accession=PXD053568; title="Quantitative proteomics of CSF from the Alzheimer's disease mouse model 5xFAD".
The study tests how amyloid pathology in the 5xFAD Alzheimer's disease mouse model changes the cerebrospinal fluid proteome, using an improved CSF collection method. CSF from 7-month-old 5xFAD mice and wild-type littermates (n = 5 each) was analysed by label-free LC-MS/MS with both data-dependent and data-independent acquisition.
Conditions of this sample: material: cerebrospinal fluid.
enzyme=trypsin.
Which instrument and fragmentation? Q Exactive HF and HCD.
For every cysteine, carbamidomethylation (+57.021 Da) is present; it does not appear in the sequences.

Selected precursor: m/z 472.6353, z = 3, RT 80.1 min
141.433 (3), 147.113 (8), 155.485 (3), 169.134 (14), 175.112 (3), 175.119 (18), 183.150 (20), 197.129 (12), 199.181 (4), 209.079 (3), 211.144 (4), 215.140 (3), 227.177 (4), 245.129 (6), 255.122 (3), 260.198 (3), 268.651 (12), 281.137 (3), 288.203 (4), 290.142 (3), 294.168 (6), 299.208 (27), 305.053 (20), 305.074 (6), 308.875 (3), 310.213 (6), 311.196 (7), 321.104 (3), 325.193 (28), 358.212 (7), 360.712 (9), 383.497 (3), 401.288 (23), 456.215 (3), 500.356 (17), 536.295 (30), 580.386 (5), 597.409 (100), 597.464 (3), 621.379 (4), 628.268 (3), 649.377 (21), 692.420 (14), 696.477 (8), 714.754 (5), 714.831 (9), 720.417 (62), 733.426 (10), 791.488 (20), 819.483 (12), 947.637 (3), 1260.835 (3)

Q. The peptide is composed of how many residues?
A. The peptide has 12 residues.

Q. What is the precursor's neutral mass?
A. The calculation (m/z − 1.00728) × 3 returns 1414.884 Da.

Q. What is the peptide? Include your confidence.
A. RHLELAVPVILR
Confidence in the match: 99%

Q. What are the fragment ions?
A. 169.134 -> internal VP-CO | 175.119 -> y1+ | 197.129 -> internal VP | 199.181 -> internal IL-CO | 227.177 -> internal IL | 268.651 -> b4++ | 288.203 -> y2+ | 294.168 -> b2+ | 299.208 -> y5++ | 310.213 -> internal PVI | 325.193 -> b5++ | 360.712 -> b6++ | 401.288 -> y3+ | 500.356 -> y4+ | 536.295 -> b4+ | 580.386 -> y5-NH3+ | 597.409 -> y5+ | 649.377 -> b5+ | 692.420 -> a6+ | 696.477 -> y6+ | 720.417 -> b6+ | 791.488 -> a7+ | 819.483 -> b7+

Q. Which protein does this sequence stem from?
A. Albumin superfamily member 1 (Albfm1, F8VQ07), residues 363 to 374.

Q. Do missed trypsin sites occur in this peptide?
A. 1, C-terminal to R1.